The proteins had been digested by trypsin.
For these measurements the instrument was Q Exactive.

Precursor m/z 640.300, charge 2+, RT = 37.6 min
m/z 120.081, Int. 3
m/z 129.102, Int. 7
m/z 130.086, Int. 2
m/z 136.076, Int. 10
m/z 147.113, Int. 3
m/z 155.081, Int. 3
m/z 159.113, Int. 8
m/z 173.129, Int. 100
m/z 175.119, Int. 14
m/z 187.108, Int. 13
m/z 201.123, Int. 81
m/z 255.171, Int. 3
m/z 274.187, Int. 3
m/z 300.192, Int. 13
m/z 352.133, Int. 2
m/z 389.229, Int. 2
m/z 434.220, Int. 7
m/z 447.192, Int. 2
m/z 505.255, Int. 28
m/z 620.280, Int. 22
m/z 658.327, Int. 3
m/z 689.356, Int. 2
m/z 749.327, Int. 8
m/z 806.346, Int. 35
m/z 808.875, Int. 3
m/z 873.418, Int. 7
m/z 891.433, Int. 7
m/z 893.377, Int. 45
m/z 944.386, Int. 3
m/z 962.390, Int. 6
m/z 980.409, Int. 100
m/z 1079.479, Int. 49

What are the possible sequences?
SIVSSGEDAC[Carbamidomethyl]VR (99%)

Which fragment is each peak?
int VS-CO 159.113; a2 173.129; y1 175.119; int VS 187.108; b2 201.123; y2 274.187; b3 300.192; y3 434.220; y8++ 447.192; y4 505.255; y5 620.280; y6 749.327; y7 806.346; y8 893.377; y9 980.409; y10 1079.479

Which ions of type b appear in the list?
b2 and b3.